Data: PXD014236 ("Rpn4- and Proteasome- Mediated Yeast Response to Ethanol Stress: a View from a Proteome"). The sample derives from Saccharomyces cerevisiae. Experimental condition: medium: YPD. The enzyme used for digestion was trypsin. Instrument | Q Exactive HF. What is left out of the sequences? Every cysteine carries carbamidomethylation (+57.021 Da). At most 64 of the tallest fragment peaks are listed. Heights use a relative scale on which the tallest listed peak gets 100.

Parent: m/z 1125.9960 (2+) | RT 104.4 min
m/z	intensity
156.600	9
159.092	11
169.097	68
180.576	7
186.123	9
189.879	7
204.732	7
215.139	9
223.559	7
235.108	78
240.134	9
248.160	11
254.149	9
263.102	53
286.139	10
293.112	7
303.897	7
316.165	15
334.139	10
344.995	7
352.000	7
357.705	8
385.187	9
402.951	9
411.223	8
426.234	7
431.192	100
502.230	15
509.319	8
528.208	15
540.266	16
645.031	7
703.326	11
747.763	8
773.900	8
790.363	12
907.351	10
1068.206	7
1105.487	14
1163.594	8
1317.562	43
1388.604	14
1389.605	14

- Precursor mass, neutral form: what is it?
  2249.977 Da, calculated as (m/z − 1.00728) × 2.

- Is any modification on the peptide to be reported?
  Modifications to report: none.

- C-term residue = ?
  Lysine [K].

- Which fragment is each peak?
  159.092: W immonium; 169.097: internal-AP; 235.108: a2; 240.134: internal-APA; 248.160: y2; 263.102: b2; 286.139: internal-DVA; 293.112: internal-YE; 316.165: internal-FAP; 334.139: b3; 411.223: y3; 431.192: b4; 502.230: b5; 528.208: internal-PDWE; 540.266: y4; 703.326: y5; 790.363: y6; 1105.487: y8; 1317.562: y10; 1388.604: y11; 1389.605: y11 M+1

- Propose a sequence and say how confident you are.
  DFAPAFDVAPDWESYEYTK (0.99)

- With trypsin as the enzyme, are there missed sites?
  Zero missed sites.

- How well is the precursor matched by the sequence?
  The m/z calculates to 1125.9969, so the error is -0.8 ppm.